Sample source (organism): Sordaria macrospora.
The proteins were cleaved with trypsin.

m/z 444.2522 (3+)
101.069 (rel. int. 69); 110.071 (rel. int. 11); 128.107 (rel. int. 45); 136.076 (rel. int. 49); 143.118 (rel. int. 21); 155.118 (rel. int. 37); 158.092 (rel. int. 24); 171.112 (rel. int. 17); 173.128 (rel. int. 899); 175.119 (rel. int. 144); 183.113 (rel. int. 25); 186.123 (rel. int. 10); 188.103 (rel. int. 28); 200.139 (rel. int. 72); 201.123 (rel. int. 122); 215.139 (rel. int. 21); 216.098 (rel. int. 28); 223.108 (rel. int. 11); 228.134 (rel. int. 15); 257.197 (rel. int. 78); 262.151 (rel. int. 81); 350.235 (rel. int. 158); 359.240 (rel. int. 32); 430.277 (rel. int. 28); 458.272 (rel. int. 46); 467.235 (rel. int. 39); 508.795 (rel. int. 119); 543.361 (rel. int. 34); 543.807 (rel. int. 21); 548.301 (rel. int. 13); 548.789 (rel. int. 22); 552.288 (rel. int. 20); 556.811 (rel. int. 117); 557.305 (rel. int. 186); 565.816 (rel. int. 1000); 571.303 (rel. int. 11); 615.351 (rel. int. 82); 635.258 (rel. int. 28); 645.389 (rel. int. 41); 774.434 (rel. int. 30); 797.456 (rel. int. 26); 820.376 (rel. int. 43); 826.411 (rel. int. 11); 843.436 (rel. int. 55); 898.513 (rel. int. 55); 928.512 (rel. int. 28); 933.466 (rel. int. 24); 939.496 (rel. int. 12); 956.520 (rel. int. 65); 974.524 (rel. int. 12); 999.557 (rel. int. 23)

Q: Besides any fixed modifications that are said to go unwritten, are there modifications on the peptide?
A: Nope.

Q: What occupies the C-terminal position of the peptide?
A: Arginine (R)

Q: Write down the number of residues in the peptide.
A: Residue count: 12.

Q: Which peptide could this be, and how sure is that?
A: TVNTTDRLAALR
Match confidence: high, 99%

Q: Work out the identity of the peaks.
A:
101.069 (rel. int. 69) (?); 110.071 (rel. int. 11) (?); 128.107 (rel. int. 45) (?); 136.076 (rel. int. 49) (?); 143.118 (rel. int. 21) (?); 155.118 (rel. int. 37) (?); 158.092 (rel. int. 24) (y1-NH3); 171.112 (rel. int. 17) (?); 173.128 (rel. int. 899) (a2); 175.119 (rel. int. 144) (y1); 183.113 (rel. int. 25) (b2-H2O); 186.123 (rel. int. 10) (?); 188.103 (rel. int. 28) (internal NT-CO); 200.139 (rel. int. 72) (?); 201.123 (rel. int. 122) (b2); 215.139 (rel. int. 21) (?); 216.098 (rel. int. 28) (internal NT); 223.108 (rel. int. 11) (?); 228.134 (rel. int. 15) (?); 257.197 (rel. int. 78) (?); 262.151 (rel. int. 81) (?); 350.235 (rel. int. 158) (y6 2+); 359.240 (rel. int. 32) (y3); 430.277 (rel. int. 28) (y4); 458.272 (rel. int. 46) (y8 2+); 467.235 (rel. int. 39) (?); 508.795 (rel. int. 119) (y9 2+); 543.361 (rel. int. 34) (y5); 543.807 (rel. int. 21) (?); 548.301 (rel. int. 13) (?); 548.789 (rel. int. 22) (?); 552.288 (rel. int. 20) (?); 556.811 (rel. int. 117) (y10-H2O 2+); 557.305 (rel. int. 186) (y10-NH3 2+); 565.816 (rel. int. 1000) (y10 2+); 571.303 (rel. int. 11) (?); 615.351 (rel. int. 82) (y11 2+); 635.258 (rel. int. 28) (?); 645.389 (rel. int. 41) (?); 774.434 (rel. int. 30) (?); 797.456 (rel. int. 26) (y7-NH3); 820.376 (rel. int. 43) (?); 826.411 (rel. int. 11) (?); 843.436 (rel. int. 55) (?); 898.513 (rel. int. 55) (y8-NH3); 928.512 (rel. int. 28) (?); 933.466 (rel. int. 24) (?); 939.496 (rel. int. 12) (?); 956.520 (rel. int. 65) (?); 974.524 (rel. int. 12) (?); 999.557 (rel. int. 23) (y9-NH3)